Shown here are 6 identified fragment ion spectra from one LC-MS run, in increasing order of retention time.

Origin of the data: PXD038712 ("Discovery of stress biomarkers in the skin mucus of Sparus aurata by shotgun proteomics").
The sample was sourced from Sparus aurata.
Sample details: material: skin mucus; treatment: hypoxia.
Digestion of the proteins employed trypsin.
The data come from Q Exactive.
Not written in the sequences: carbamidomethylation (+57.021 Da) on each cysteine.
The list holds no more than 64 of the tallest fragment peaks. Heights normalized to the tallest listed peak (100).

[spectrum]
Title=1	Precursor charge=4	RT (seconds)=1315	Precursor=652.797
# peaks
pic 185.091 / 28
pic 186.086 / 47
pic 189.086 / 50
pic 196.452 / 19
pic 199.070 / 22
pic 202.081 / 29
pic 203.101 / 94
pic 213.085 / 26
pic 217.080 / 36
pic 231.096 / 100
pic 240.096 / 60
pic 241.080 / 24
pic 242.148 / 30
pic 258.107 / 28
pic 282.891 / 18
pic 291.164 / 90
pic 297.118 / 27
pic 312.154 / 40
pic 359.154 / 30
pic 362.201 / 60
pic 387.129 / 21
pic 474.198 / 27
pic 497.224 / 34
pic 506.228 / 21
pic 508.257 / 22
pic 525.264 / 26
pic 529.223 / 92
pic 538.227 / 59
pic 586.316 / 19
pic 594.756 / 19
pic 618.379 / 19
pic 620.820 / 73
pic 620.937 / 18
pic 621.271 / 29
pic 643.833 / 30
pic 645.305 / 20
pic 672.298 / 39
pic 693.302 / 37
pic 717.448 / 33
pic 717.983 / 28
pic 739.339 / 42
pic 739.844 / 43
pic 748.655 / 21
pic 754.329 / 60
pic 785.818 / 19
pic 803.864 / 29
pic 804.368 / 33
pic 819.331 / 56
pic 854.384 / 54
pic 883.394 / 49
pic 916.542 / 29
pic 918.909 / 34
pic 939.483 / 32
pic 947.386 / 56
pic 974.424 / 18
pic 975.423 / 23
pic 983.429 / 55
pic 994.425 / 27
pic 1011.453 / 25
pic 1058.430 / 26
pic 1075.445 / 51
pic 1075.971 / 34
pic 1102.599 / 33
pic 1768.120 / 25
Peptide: DTIQGQEETETSGQKREDEEGNK
Match confidence: 90%
Could also be: nothing close
Molecular formula: C102H166N32O48; Explained intensity: 24%; Cleavages seen: 8 of 22; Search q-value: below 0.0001; From protein: Zgc:152774 (zgc:152774, A0A671W0X2); Species: Sparus aurata; Measured neutral mass: 2607.159 Da; Residues whose order the peaks leave open: D1-T2, I3-Q4, G5-Q6, T11-S12, G13-K23
Ions assigned: 754.33 b7-H2O, 983.43 y17^2, 854.38 y15^2, 189.09 a2, 739.84 y13^2 13C, 739.34 y13^2, 312.15 b3-H2O, 217.08 b2, 918.91 y16^2, 1075.97 y19^2, 804.37 y14^2 13C, 803.86 y14^2, 199.07 b2-H2O, 645.31 y11^2, 974.42 y17-H2O^2

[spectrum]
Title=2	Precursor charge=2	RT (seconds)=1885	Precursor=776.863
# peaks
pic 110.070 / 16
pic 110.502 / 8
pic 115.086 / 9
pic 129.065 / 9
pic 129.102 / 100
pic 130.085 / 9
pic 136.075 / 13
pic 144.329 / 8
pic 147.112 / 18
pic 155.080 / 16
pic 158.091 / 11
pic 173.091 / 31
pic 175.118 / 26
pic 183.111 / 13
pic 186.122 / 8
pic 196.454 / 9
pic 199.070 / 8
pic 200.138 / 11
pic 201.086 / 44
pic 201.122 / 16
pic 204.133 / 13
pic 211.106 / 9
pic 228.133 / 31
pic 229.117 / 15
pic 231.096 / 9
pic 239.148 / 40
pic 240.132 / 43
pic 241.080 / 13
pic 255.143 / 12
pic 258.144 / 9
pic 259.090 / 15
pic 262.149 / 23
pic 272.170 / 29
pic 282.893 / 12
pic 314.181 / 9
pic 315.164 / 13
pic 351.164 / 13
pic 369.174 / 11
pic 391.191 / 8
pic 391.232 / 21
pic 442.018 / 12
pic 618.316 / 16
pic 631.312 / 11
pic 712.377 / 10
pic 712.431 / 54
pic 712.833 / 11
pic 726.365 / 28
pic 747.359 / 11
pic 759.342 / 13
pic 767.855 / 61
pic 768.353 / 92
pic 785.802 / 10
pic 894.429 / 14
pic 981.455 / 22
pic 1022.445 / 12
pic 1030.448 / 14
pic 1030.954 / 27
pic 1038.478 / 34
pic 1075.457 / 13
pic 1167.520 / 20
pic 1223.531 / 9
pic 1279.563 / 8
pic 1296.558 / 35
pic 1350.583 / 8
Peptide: QKEEGSFENIESR
Match confidence: 99%
Could also be: nothing close
Molecular formula: C64H101N19O26; Explained intensity: 37%; Cleavages seen: 11 of 12; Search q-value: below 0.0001; From protein: Uncharacterized protein (A0A671YKG0); Species: Sparus aurata; Measured neutral mass: 1551.711 Da; Residues whose order the peaks leave open: N9-I10
Ions assigned: 768.35 precursor-NH3^2, 767.86 precursor-H2O^2, 240.13 b2-NH3, 239.15 b2-H2O, 1296.56 y11, 1038.48 y9, 175.12 y1, 262.15 y2, 981.46 y8, 1167.52 y10, 618.32 y5, 894.43 y7, 712.83 y12^2, 369.17 b3-NH3, 158.09 y1-NH3, 747.36 y6, 391.19 y3

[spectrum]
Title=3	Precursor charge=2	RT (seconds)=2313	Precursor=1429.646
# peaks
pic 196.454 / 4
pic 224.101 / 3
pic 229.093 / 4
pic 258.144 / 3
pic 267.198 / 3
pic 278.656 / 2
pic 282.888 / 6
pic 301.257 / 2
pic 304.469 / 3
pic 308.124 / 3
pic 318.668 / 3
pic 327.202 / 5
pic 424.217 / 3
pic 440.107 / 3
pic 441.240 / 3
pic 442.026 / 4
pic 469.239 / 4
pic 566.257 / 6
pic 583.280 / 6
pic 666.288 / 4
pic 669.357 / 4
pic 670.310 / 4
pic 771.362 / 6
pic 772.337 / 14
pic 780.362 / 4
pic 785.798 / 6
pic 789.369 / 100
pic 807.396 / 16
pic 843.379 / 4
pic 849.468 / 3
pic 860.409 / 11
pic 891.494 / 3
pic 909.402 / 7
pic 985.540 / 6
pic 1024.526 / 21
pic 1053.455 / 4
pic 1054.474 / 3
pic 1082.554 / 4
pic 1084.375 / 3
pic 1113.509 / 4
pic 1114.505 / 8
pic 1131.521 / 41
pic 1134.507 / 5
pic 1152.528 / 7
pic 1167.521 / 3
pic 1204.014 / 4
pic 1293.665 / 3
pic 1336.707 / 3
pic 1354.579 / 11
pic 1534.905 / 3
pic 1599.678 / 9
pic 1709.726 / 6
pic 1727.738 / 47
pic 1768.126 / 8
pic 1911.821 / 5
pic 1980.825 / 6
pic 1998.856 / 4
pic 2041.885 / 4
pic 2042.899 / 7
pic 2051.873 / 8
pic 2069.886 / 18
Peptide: AQTSPASHEGSVSDSSAQPSSAPGSINNST
Match confidence: 90%
Could also be: nothing close
Molecular formula: C113H180N36O51; Explained intensity: 68%; Cleavages seen: 10 of 29; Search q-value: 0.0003; From protein: [tau protein] kinase (GSK3A, A0A671W930); Species: Sparus aurata; Measured neutral mass: 2857.277 Da; Residues whose order the peaks leave open: A1-H8, G10-S11, S13-D14, S15-A17, P19-S20, P23-T30
Ions assigned: 789.37 y8, 1727.74 b18, 1131.52 y12, 2069.89 b22, 772.34 y8-NH3, 1354.58 b14, 860.41 y9, 1599.68 b17, 1114.51 y12-NH3, 2051.87 b22-H2O, 909.40 b9, 1152.53 b12, 2042.90 a22 13C, 583.28 int PGSINN, 1709.73 b18-H2O, 771.36 y8-H2O, 1134.51 b12-H2O, 1911.82 b20, 2041.89 a22, 780.36 b8, 1053.46 b11, 229.09 int NN, 1113.51 y12-H2O, 469.24 int PGSIN, 1998.86 b21, 843.38 y9-NH3, 258.14 int GSI

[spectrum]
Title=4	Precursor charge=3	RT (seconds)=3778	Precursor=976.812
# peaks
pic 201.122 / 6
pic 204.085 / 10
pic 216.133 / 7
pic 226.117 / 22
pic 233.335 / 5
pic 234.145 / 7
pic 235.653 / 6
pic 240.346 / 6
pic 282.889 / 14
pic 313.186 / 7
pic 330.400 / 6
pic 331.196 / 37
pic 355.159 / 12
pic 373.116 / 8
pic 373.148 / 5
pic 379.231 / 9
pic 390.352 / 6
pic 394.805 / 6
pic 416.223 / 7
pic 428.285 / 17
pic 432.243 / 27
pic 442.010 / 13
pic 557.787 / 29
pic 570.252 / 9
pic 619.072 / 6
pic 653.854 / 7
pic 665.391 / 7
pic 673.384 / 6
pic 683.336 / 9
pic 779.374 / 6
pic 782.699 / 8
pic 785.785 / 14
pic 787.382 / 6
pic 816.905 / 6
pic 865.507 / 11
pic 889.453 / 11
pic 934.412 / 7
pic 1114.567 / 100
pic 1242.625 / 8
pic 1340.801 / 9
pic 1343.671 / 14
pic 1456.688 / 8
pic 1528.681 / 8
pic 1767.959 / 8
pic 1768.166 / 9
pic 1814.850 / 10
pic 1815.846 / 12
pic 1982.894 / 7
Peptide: ASKPPALSLSESQCETQPQESGAITPSK
Match confidence: 90%
Could also be: nothing close
Molecular formula: C122H202N34O47S; Explained intensity: 62%; Cleavages seen: 11 of 27; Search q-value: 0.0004; From protein: Probable serine/threonine-protein kinase kinX (zgc:66433, A0A671Y4C1); Species: Sparus aurata; Measured neutral mass: 2927.414 Da; Residues whose order the peaks leave open: A1-L7, S8-L9, S10-C14, P18-Q19, E20-S21, G22-I24, S27-K28
Ions assigned: 1114.57 y11, 331.20 y3, 557.79 y11^2, 432.24 y4, 226.12 int QP, 1343.67 y13, 355.16 int PQE, 1815.85 b17 13C, 889.45 y9, 865.51 b9, 1814.85 b17, 379.23 int PPAL, 570.25 int PQESGA, 1242.63 y12, 1456.69 b14, 313.19 y3-H2O, 665.39 b7, 216.13 y2-H2O, 234.15 y2, 201.12 int LS, 673.38 y7

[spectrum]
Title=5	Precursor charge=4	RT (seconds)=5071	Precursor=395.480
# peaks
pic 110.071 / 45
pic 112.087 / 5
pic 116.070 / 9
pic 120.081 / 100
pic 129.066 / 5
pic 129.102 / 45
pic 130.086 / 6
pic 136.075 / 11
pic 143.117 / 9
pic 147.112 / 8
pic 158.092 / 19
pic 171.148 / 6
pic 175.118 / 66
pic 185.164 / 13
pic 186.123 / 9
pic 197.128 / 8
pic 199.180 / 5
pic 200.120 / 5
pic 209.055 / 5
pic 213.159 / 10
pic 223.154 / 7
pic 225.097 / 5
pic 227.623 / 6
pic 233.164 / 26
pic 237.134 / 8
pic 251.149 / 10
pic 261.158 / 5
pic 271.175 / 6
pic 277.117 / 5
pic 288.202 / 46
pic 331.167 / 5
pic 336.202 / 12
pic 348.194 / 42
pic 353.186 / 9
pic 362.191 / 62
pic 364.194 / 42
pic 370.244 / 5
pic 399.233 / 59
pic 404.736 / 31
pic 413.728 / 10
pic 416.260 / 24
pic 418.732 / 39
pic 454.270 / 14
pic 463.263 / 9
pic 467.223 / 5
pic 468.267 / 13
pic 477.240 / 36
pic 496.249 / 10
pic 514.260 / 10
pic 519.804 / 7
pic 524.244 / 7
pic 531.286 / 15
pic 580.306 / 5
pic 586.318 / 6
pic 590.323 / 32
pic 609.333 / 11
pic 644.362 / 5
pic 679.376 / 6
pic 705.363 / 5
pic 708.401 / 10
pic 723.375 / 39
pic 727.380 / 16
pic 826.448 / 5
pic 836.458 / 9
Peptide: AGKLESHLVLDQLR
Match confidence: 99%
Could also be: nothing close
Molecular formula: C69H119N21O21; Explained intensity: 58%; Cleavages seen: 10 of 13; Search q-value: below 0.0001; From protein: Myosin-9 (MYH9, A0A671YDP7); Species: Sparus aurata; Measured neutral mass: 1577.891 Da; Residues whose order the peaks leave open: A1-G2, K3-L4, E5-S6
Ions assigned: 120.08 b3-H2O^2, 175.12 y1, 362.19 b7^2, 399.23 y3-NH3, 288.20 y2, 110.07 immonium H, 723.38 b7, 418.73 b8^2, 416.26 y3, 158.09 y1-NH3, 531.29 y4, 185.16 int LV-CO, 468.27 b9^2, 514.26 y4-NH3, 213.16 int LV, 251.15 int HL, 186.12 int GK, 836.46 b8, 353.19 b7-H2O^2, 223.15 int HL-CO, 586.32 b6, 271.18 y2-NH3, 705.36 b7-H2O, 467.22 int LESH, 112.09 immonium R-NH3, 200.12 y3-NH3^2, 225.10 int SH, 129.07 b2, 370.24 b4

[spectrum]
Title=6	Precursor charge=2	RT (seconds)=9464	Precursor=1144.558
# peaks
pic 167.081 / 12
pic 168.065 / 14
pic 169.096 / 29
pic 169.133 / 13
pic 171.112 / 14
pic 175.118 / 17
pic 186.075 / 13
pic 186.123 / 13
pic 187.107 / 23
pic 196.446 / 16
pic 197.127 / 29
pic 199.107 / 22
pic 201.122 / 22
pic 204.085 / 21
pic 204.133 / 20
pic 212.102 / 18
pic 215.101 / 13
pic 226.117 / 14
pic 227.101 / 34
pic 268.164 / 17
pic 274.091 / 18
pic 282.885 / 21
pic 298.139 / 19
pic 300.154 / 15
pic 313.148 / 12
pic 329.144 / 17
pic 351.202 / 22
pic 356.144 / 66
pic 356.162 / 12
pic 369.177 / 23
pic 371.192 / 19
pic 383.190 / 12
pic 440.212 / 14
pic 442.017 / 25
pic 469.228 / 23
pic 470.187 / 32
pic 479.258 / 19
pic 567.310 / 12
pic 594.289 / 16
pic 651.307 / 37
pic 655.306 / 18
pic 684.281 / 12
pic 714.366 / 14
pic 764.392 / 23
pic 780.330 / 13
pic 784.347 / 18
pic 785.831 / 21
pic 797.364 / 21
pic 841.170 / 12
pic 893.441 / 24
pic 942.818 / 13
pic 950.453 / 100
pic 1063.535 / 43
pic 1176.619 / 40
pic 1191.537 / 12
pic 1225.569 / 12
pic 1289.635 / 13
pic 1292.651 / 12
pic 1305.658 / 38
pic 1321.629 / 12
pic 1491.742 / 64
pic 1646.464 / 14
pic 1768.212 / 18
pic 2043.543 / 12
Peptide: DVNPEEIWEIIGELGDGAFGK
Match confidence: 99%
Could also be: nothing close
Molecular formula: C103H154N24O35; Explained intensity: 60%; Cleavages seen: 14 of 20; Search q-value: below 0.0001; From protein: non-specific serine/threonine protein kinase (SLK, A0A671WEK7); Species: Sparus aurata; Measured neutral mass: 2287.101 Da; Residues whose order the peaks leave open: D1-V2, P4-E6, G12-E13, G17-A18, G20-K21
Ions assigned: 950.45 y10, 356.14 int PEE, 1491.74 y14, 1063.54 y11, 1176.62 y12, 1305.66 y13, 651.31 y7, 227.10 int PE, 470.19 int NPEE, 187.11 a2, 764.39 y8, 469.23 int PEEI, 199.11 int PE-CO, 351.20 y3, 797.36 b7, 204.13 y2, 479.26 y5, 212.10 int NP, 784.35 int PEEIWE, 655.31 int PEEIW, 329.14 b3, 594.29 y6, 300.15 int IGE, 171.11 int IG, 440.21 int VNPE, 780.33 b7-NH3, 215.10 b2, 186.12 y2-H2O, 1225.57 b10, 684.28 b6, 1321.63 b11-NH3